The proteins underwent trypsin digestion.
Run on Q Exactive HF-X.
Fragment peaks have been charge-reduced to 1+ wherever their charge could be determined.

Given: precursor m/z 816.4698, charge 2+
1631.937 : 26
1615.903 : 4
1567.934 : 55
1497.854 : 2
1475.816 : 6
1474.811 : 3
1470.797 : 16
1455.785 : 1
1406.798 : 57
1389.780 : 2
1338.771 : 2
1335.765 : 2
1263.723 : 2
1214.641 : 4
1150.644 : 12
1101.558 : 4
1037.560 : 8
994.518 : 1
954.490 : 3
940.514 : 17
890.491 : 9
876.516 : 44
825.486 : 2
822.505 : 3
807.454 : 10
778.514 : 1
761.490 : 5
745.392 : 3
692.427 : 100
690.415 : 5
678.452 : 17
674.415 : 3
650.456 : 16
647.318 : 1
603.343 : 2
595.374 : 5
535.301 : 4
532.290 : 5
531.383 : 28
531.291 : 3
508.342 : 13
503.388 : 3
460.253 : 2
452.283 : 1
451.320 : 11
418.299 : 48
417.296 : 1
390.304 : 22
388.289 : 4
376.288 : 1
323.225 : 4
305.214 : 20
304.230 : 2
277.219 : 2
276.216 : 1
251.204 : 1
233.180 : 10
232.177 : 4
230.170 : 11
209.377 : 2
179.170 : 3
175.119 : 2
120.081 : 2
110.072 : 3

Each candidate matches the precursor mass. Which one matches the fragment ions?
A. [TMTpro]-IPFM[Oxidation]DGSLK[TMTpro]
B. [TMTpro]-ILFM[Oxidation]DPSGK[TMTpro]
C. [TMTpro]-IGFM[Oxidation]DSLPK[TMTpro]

Answer B: [TMTpro]-ILFM[Oxidation]DPSGK[TMTpro]. Totals of matched b and y ions: 3 for A, 14 for B and 3 for C.

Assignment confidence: 0.99
Peak assignments:
| m/z | ion |
|---|---|
| 120.081 | imm(F) |
| 305.214 | tag ion |
| 390.304 | a1 |
| 418.299 | b1 |
| 451.320 | y1 |
| 503.388 | a2 |
| 508.342 | y2 |
| 531.383 | b2 |
| 595.374 | y3 |
| 650.456 | a3 |
| 674.415 | y4-H2O |
| 678.452 | b3 |
| 692.427 | y4 |
| 761.490 | b4-CH4SO |
| 807.454 | y5 |
| 825.486 | b4 |
| 876.516 | b5-CH4SO |
| 890.491 | y6-CH4SO |
| 940.514 | b5 |
| 954.490 | y6 |
| 1037.560 | b6 |
| 1101.558 | y7 |
| 1150.644 | y8-CH4SO |
| 1214.641 | y8 |
| 1631.937 | p |